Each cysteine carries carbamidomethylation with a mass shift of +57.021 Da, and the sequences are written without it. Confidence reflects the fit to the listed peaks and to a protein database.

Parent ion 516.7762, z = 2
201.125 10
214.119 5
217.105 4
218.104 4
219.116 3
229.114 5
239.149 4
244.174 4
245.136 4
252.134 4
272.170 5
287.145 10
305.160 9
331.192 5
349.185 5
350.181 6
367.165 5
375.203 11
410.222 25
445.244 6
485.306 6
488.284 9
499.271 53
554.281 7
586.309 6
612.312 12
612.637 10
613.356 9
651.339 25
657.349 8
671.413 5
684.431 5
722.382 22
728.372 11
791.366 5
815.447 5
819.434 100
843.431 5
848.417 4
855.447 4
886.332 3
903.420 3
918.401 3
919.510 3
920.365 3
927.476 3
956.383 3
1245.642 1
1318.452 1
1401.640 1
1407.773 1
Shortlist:
1. NVPAYLAER (confidence 0.99)
PTMs: none | Molecular formula: C46H73N13O14 | Calculated mass: 1031.5400 Da | Bond coverage: 5 of 8 | Observed mass: 1031.538 Da | Order not shown by the fragments: N1-V2, A7-R9
Peak annotations: 214.119 is b2; 375.203 is y3; 410.222 is y7++; 445.244 is internal PAYL; 488.284 is y4; 651.339 is y5; 722.382 is y6; 819.434 is y7

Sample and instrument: Sample origin: Oncorhynchus mykiss. Rainbow trout were bath-exposed to Yersinia ruckeri biotype 1 (CSF007-82) or biotype 2 (A7959-11), or mock-exposed to sterile broth, and the posterior intestinal mucosa was sampled to profile proteome changes. Pools of three fish form three biological replicates per group; these runs are the information-dependent acquisition runs at 3 days post exposure. Sample details: material: posterior intestinal mucosa; treatment: Yersinia ruckeri biotype 2 (A7959-11) bath exposure; time: 3 days post exposure; extract: FASP tryptic digest. Proteolytic enzyme: trypsin. Data were collected on TripleTOF 5600.